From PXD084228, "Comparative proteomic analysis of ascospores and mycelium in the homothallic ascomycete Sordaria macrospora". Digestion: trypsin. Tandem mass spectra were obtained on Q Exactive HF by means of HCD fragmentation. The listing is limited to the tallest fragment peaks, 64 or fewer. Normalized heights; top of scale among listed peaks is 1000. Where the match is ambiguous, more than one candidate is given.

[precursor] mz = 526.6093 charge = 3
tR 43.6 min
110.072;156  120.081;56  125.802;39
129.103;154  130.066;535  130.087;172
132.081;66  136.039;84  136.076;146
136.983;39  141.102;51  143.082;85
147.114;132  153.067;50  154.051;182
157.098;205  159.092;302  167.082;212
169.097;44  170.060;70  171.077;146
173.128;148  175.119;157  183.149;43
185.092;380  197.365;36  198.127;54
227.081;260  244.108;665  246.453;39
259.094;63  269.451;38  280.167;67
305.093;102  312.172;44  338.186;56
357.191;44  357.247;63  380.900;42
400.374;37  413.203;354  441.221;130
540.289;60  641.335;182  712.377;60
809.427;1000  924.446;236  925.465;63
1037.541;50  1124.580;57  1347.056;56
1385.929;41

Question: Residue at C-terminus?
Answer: R, that is, arginine.

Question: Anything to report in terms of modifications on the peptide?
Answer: No.

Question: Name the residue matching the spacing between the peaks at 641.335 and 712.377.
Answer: Delta = 71.042; match: alanine (A) (residue mass 71.037).

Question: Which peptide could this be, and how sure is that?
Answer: WGIPSIDPATVHER
Estimated probability: 0.99
Runners-up: nothing close

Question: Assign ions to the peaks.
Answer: [(110.072, "imm. H"), (141.102, "int PA-CO"), (157.098, "int PS-CO"), (159.092, "imm. W"), (167.082, "int PS-H2O"), (169.097, "int PA"), (175.119, "y1"), (185.092, "int PS"), (244.108, "b2"), (312.172, "y5-H2O^2"), (357.191, "b3"), (413.203, "int PSID"), (441.221, "y3"), (540.289, "y4"), (641.335, "y5"), (712.377, "y6"), (809.427, "y7"), (924.446, "y8"), (1037.541, "y9"), (1124.580, "y10")]

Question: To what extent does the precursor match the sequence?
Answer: Taking 526.6072 as the calculated m/z, the error equals +4.0 ppm.

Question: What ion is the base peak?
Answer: m/z: 809.427 | Ion: y7 | Description: the last 7 residues (PATVHER), charge 1+